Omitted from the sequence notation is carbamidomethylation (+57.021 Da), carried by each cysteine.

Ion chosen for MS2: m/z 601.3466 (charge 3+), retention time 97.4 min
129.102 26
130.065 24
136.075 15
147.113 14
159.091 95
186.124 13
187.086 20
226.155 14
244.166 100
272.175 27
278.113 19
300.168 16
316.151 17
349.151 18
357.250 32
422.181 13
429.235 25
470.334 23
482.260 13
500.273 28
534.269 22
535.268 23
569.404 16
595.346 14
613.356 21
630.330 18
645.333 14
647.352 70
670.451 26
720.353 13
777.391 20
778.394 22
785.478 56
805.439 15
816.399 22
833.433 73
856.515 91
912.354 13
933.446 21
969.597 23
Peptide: GKNYAIWLADTVLLPK [99%]
PTMs: none
Monoisotopic mass: 1801.0138 Da
Intensity explained: 81%
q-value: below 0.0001
From protein: FACT complex subunit (FACT140, A0A125YHC4)
Protein positions: 471-486
Organism: Toxoplasma gondii
Measured neutral mass: 1801.018 Da
Order taken from the database: G1-K2, Y4-A5
Fragment annotation:
147.11 y1
244.17 y2
357.25 y3
470.33 y4
569.40 y5
670.45 y6
785.48 y7
856.52 y8
969.60 y9
186.12 b2
300.17 b3
534.27 b5
647.35 b6
833.43 b7
129.10 y1-H2O
226.16 y2-H2O
630.33 b6-NH3
816.40 b7-NH3
500.27 b9-H2O^2
272.18 a3
805.44 a7
595.35 prec-H2O^3
278.11 int. NY
316.15 int. DTV
349.15 int. NYA
429.24 int. DTVL
136.08 Y immonium
159.09 W immonium

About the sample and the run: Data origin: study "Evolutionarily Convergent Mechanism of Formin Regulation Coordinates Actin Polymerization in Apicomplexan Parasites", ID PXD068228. The sample was obtained from Toxoplasma gondii ME49. Experimental condition: strain: ME49; extract: in-gel tryptic digest. The digest was prepared with trypsin. The mass spectrometer was Orbitrap Eclipse.